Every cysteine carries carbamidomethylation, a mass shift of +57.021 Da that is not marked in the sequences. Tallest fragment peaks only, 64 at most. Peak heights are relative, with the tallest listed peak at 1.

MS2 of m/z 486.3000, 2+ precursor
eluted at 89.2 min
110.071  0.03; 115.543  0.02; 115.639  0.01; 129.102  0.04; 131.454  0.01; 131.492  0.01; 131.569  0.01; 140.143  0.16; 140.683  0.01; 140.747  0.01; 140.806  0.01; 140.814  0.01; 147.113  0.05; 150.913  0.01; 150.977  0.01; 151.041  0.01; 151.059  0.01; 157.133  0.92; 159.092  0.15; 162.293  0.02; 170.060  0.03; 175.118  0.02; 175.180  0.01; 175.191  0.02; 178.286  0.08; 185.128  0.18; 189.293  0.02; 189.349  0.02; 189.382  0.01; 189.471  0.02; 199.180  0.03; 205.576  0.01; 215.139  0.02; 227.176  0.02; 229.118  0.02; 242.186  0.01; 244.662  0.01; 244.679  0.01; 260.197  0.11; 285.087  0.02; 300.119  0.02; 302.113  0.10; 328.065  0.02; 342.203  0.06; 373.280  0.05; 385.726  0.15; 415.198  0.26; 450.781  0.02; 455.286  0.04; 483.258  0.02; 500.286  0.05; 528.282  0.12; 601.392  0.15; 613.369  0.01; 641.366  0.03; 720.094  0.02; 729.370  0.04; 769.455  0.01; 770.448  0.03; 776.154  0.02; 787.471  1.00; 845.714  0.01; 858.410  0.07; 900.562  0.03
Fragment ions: 787.471 y6+; 157.133 a2+; 415.198 int(IWD); 185.128 b2+; 385.726 y6-NH3++; 159.092 immonium W; 601.392 y5+; 528.282 int(IWDL); 260.197 y2+; 302.113 int(WD); 342.203 int(DLI); 373.280 y3+; 147.113 y1+; 129.102 y1-H2O+; 455.286 int(DLIL); 199.180 int(LI-CO); 900.562 y7+; 770.448 y6-NH3+; 227.176 int(LI); 229.118 int(DL); 450.781 y7++; 242.186 y2-H2O+; 769.455 y6-H2O+
Peptide matches: {"AIWDLILK": "99%"}
Modified residues: none; Share of listed intensity explained: 78%; Cleavages seen: 6 of 7; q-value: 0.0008; Organism: Homo sapiens; Measured neutral mass: 970.585 Da

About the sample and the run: Organism of origin: Homo sapiens. The sample: strain: U2OS; material: cells; genotype: overexpression of TMEM55B-GFP; extract: GFP immunoprecipitation, gel bands. The proteins were cleaved with trypsin. MS instrument: Orbitrap Fusion Lumos | fragmentation: HCD.